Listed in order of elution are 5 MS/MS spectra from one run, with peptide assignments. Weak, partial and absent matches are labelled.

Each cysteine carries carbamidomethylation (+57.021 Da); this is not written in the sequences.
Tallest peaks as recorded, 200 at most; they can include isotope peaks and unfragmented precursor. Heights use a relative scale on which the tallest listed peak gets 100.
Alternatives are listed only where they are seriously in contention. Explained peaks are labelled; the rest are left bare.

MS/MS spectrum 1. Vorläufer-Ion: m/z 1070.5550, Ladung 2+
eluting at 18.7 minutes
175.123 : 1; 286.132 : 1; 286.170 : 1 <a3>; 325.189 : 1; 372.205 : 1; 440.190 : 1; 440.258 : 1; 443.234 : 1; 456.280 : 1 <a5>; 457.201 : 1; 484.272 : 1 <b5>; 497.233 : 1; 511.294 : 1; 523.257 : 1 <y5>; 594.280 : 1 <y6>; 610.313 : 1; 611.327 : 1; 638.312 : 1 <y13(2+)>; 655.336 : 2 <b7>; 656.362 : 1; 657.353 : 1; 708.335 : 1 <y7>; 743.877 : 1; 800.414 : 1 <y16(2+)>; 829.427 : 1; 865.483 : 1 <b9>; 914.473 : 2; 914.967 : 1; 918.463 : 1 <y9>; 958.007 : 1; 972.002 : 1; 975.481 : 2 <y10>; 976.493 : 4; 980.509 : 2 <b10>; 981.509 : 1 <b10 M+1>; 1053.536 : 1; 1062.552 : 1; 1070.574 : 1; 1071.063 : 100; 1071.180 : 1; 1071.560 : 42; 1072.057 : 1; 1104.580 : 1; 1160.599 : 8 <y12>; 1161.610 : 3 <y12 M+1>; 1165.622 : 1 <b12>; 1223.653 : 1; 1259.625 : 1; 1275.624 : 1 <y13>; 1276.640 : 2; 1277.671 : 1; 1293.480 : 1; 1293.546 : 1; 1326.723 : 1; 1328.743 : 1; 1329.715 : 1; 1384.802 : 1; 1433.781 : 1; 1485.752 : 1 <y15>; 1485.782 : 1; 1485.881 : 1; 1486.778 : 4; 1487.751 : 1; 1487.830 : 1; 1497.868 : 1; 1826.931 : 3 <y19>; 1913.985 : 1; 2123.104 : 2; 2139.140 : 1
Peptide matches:
  VVDGLGNPIDGKGPLNASSSSR [99%]
Theoretical neutral mass: 2139.0920 Da; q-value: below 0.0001

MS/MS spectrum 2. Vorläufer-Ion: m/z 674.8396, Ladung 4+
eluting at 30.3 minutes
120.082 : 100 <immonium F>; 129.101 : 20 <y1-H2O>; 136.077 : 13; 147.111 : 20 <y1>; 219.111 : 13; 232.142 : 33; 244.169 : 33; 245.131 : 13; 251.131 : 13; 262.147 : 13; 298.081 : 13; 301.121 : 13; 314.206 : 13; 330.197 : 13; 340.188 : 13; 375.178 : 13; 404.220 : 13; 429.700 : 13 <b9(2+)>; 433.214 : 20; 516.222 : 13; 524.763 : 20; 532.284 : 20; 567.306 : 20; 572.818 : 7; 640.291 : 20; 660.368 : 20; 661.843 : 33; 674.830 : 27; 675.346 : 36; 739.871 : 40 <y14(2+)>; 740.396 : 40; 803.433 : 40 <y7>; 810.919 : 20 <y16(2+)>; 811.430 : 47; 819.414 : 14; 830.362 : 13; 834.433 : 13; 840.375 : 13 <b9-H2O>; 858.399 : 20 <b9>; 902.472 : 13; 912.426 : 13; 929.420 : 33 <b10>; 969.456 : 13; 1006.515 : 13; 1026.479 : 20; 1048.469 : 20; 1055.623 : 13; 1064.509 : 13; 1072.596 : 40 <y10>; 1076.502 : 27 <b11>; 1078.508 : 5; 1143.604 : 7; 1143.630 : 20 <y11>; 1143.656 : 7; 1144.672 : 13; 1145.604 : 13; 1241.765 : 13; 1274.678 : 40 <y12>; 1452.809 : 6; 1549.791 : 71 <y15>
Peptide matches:
  VKDTNGAGDAFAAGFMAGLVQGKDLDK [90%]
Theoretical neutral mass: 2695.3276 Da; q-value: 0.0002

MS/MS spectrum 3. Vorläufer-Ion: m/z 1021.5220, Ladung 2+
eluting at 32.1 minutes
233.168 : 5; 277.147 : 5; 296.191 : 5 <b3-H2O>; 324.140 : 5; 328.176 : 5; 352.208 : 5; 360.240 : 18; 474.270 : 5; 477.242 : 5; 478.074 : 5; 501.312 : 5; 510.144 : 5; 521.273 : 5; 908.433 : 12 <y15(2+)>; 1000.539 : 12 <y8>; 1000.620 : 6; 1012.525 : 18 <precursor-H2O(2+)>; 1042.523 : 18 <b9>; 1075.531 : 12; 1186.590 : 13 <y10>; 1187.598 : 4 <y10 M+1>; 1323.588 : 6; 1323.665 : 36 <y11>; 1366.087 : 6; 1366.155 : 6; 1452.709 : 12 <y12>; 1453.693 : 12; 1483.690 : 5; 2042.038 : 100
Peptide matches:
  ILSLYEHGEPFFLYTGR [90%]
Theoretical neutral mass: 2041.0309 Da; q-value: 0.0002

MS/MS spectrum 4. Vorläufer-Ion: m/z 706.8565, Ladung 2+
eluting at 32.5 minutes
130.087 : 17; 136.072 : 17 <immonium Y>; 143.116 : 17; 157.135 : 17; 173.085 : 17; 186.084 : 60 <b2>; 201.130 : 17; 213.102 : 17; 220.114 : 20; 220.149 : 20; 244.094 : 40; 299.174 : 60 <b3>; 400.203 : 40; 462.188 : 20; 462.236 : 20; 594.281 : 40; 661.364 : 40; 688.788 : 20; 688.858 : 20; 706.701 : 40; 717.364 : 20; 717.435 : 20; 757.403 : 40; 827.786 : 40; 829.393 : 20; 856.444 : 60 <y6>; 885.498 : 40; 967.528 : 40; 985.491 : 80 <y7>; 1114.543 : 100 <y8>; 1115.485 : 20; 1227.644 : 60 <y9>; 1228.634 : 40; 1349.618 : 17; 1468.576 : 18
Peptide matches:
  NALEEYIYELR [90%]
Theoretical neutral mass: 1411.6983 Da; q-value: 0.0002

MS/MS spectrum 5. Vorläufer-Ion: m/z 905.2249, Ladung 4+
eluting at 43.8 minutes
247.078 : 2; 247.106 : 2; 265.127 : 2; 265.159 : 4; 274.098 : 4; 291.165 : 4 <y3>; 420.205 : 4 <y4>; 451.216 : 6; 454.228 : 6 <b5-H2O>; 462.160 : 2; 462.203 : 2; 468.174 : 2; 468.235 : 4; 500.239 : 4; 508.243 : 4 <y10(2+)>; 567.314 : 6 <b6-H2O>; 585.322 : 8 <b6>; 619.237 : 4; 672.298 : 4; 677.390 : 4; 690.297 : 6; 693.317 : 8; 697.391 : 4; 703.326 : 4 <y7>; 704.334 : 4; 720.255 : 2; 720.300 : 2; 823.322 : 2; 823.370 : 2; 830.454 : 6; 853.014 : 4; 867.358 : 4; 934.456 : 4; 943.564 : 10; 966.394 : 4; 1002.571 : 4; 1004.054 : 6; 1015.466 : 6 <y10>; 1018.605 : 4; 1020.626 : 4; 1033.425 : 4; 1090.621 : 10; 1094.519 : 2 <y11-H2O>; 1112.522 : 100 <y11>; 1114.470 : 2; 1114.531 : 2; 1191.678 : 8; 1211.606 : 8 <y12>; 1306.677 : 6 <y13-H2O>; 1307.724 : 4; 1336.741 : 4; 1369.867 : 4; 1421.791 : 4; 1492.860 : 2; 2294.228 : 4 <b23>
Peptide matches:
  VGLDSIPIDPSKVVAIVESTTGDIVPPNTPADEGSK [60%]

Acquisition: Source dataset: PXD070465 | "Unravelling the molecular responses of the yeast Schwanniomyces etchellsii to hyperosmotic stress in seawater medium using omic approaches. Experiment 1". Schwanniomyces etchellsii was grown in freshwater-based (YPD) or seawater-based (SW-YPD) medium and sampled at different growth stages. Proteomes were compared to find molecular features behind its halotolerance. Recorded for this sample: organism: Schwanniomyces etchellsii; strain: CECT 11406; material: yeast cells. Proteins were proteolysed with trypsin. Tandem mass spectra were obtained on TripleTOF 6600+.